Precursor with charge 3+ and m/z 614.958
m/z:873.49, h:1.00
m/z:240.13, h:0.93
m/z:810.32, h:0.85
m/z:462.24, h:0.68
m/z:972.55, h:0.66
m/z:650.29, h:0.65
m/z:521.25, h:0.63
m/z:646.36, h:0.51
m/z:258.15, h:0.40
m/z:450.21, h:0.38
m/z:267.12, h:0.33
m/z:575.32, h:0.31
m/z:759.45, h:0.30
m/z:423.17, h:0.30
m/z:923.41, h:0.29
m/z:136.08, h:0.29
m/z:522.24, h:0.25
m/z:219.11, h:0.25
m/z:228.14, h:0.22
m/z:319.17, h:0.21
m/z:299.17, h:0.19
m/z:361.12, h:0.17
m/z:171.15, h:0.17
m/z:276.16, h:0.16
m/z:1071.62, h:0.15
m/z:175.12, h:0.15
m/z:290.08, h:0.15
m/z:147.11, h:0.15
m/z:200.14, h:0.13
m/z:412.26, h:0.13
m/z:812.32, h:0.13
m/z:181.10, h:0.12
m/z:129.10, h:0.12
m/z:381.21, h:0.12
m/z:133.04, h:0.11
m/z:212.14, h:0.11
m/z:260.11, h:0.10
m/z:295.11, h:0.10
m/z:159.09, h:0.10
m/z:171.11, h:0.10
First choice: YMQVLSPTLC(cam)EAMSGR
Confidence in the match: 0.99
Close rivals: -
Chemical formula: C77H127N21O25S3
Theoretical neutral mass: 1841.8474 Da
Bonds covered: 9 of 15
Protein: ACT domain-containing protein (FUG_LOCUS237157, A0A2H3H4M6)
Explained peaks: C(cam) immonium at 133.04 | Y immonium at 136.08 | y1 at 175.12 | a2 at 267.12 | b2 at 295.11 | y3 at 319.17 | int C(cam)EA at 361.12 | b3 at 423.17 | y4 at 450.21 | y5 at 521.25 | y6 at 650.29 | y7 at 810.32 | y8 at 923.41
Likely interfering peptide: GTVVNLAIWEK, charge 2, m/z 615.35; its peaks: y1 at 147.11 | b3 at 258.15 | y2 at 276.16 | y3 at 462.24 | y4 at 575.32 | y5 at 646.36 | y6 at 759.45 | y7 at 873.49 | y8 at 972.55 | y9 at 1071.62

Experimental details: This sample is of Fusarium graminearum origin. Sample conditions: extract: stress granule-enriched fraction. The peptides result from digestion with trypsin. Instrument of acquisition: Q Exactive.